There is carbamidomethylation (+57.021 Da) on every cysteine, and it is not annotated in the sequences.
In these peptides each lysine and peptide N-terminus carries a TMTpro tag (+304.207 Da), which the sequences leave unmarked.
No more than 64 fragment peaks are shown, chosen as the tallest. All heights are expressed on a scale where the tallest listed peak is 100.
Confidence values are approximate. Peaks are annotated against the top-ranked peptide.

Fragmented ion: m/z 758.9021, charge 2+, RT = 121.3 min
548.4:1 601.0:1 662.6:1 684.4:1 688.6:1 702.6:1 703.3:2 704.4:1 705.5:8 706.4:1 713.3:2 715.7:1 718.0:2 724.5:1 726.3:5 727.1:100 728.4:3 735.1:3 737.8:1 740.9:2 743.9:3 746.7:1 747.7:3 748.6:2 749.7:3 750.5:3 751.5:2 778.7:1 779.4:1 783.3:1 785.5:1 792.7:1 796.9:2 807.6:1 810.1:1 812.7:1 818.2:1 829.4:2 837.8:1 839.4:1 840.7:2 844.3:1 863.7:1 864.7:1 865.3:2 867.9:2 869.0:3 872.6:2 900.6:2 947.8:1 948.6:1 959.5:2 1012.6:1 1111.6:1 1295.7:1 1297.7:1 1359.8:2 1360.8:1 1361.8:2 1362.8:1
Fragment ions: y(6) (705.5) | y(6) isotope (706.4)
Candidate: TVFCM[+15.9949]QLAAR
Certainty: probable, 90%
PTMs: oxidation on M5 | Share of listed intensity explained: 4% | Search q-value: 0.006 | Observed mass: 1515.790 Da | Residues the ladder does not order: T1-C4, M5-R10

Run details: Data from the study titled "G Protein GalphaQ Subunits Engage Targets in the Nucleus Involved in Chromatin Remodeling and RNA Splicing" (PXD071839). The sample material stems from Homo sapiens. Experimental condition: strain: HEK293A; material: cells; extract: streptavidin pulldown of biotinylated proteins; multiplexed conditions: Galphaq(Q209L)-TurboID, Galphaq(wild type)-TurboID, TurboID-CaaX control. The sample was digested using trypsin. The spectra come from Orbitrap Fusion, and fragmentation was by CID. Fragment tolerance: 0.5 m/z.